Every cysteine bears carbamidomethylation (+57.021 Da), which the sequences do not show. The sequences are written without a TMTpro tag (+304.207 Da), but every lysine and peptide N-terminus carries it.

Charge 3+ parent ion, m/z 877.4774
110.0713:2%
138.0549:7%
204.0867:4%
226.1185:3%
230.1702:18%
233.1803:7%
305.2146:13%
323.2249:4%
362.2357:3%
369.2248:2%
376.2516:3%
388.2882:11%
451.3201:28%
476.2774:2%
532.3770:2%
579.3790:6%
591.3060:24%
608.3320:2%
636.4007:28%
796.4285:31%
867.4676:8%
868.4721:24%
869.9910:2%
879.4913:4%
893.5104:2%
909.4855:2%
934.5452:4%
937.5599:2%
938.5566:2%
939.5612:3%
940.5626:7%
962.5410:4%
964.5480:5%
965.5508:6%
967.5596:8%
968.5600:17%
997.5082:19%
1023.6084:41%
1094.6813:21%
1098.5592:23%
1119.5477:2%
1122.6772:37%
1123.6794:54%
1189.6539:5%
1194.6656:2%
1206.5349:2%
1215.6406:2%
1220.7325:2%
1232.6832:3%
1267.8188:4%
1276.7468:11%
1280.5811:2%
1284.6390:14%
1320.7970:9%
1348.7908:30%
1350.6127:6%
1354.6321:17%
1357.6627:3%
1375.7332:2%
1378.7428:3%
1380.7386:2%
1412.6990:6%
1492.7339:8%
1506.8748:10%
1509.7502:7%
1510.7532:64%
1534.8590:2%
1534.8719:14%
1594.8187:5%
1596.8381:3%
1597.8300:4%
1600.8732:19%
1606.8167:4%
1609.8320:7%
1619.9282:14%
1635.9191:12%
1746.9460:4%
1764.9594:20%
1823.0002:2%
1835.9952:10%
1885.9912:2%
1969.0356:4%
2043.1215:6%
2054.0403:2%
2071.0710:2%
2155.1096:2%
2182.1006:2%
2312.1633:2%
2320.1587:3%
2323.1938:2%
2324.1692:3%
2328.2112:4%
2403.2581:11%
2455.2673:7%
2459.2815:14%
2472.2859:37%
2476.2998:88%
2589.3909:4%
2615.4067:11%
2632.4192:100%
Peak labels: whole tag = 305.2146; b1 = 362.2357; y1 = 451.3201; b2 = 476.2774; y2 = 579.3790; b3 = 591.3060; y3 = 636.4007; y4 = 796.4285; y5 = 867.4676; b12-NH3++ = 909.4855; b4 = 1023.6084; a5 = 1094.6813; b5 = 1122.6772; b7 = 1276.7468; b11-NH3 = 1746.9460
Proposed peptide: GNDKVPGAWTEACGQK (confidence 0.99)
Theoretical neutral mass: 2629.4104 Da; Precursor error: -0.0 ppm; Share of listed intensity explained: 23%; Backbone bonds with an ion: 11 of 15; Order not fixed by the main ion series: P6-G7, A8-E11

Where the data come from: The sample was prepared from Rattus norvegicus. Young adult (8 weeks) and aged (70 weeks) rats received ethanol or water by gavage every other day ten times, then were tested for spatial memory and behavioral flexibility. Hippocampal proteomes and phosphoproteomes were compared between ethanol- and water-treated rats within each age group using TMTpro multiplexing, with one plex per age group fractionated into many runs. The sample: material: hippocampus; time: young adult (8 weeks old at start); tmt mix: ethanol gavage and water gavage rats; fraction: 5. Protein digestion was performed with trypsin. Note that the instrument was Q Exactive HF.